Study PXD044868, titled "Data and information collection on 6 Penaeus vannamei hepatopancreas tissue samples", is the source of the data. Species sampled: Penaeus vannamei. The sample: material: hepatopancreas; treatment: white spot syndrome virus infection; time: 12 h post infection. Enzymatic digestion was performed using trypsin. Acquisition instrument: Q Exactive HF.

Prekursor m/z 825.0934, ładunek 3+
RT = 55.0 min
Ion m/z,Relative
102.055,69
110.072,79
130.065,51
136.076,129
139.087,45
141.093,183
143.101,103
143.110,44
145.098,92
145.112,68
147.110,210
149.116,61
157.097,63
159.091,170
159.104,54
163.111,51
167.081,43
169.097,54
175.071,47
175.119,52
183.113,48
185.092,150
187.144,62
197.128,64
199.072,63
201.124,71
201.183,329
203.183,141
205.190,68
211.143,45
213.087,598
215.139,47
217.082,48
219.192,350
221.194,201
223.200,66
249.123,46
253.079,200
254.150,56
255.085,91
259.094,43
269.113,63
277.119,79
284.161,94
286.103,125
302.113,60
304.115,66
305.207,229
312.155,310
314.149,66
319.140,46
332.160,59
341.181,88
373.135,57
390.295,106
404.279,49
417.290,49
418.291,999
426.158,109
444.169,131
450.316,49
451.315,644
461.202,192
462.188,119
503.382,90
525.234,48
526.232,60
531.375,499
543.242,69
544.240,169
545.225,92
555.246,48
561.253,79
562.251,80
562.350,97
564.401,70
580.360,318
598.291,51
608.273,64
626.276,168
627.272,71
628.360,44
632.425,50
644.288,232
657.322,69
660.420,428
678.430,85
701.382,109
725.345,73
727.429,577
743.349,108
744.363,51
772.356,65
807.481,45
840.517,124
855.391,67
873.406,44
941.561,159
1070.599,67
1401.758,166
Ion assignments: [(451.315, "y1"), (580.360, "y2"), (727.429, "y3"), (840.517, "y4"), (941.561, "y5"), (1070.599, "y6"), (1401.758, "y9"), (701.382, "y9++"), (175.071, "b2"), (304.115, "b3"), (462.188, "b5"), (561.253, "b6"), (562.350, "y2-H2O"), (286.103, "b3-H2O"), (373.135, "b4-H2O"), (444.169, "b5-H2O"), (543.242, "b6-H2O"), (644.288, "b7-H2O"), (743.349, "b8-H2O"), (284.161, "int. VPS"), (312.155, "int. VPD"), (314.149, "int. PSF-H2O"), (332.160, "int. PSF"), (461.202, "int. PSFE"), (562.251, "int. PSFET"), (102.055, "Imm-E")]
Putative IDs:
1) SSESAVTVPDVPSFETLFEK(+304.21) 0.99
Modifications: an iTRAQ 8-plex tag on K20
Chemical formula: C104[13C]7H173N24[15N]O38
Calculated mass: 2472.2579 Da
Cleavages seen: 11 of 19